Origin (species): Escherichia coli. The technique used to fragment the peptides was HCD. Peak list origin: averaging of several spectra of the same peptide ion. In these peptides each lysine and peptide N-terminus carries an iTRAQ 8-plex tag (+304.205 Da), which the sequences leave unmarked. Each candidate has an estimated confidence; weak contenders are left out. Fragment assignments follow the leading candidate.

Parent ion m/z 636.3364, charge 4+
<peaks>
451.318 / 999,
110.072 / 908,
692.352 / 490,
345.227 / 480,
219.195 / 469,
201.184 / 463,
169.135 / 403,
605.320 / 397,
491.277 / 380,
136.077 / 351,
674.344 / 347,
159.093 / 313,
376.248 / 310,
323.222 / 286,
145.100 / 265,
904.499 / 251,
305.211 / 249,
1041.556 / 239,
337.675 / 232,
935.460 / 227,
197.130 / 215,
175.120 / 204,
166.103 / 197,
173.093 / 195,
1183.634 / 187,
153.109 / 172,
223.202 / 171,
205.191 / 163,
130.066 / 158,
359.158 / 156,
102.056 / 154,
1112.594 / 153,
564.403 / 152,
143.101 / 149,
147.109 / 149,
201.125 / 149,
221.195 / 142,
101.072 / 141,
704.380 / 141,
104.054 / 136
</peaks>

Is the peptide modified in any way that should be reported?
None.

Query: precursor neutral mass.
Taking the proton mass 1.00728 off the m/z and then multiplying by 4 gives 2541.316 Da.

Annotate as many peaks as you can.
- y1, 175.120
- y3, 345.227
- y6, 704.380
- y8, 904.499
- y9, 1041.556
- y10, 1112.594
- y11, 1183.634
- b1, 376.248
- b2, 491.277
- b3, 605.320
- b4, 692.352
- b4-H2O, 674.344
- int(TA-CO), 145.100
- int(PV-CO), 169.135
- int(TA), 173.093
- int(PV), 197.130
- int(VT), 201.125
- int(TAAD), 359.158
- imm(M), 104.054
- imm(H), 110.072
- whole tag, 305.211

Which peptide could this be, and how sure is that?
ADNSPVTAADIAAHTVIMDGLR - 99%

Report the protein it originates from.
3'(2'),5'-bisphosphate nucleotidase CysQ (cysQ, P22255), residues 32 to 53.

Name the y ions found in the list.
y1, y3, y6, y8, y9, y10 and y11.

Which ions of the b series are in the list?
b1, b2, b3 and b4.